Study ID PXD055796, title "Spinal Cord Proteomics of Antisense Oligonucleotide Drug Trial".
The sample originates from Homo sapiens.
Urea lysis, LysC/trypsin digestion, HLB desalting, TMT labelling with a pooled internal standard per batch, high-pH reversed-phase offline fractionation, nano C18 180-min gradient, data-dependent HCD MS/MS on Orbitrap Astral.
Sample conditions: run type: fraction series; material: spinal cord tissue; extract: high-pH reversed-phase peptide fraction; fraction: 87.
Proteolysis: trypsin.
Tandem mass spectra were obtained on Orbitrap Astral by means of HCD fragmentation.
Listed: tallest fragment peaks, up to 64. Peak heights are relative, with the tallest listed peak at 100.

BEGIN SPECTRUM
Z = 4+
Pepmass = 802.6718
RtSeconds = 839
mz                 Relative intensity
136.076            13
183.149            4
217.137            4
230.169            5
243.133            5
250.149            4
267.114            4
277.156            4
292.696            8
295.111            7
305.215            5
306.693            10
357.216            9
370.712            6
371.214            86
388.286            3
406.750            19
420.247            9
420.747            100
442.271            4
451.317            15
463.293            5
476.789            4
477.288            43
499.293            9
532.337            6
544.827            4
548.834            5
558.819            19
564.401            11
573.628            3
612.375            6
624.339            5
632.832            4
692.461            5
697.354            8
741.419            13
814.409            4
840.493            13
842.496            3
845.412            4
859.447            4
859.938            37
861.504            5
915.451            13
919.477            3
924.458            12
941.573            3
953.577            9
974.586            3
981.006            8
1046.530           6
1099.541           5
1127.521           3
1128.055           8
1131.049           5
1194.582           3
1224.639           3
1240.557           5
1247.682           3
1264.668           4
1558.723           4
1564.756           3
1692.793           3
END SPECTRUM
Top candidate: no confident match
Precursor neutral mass: 3206.658 Da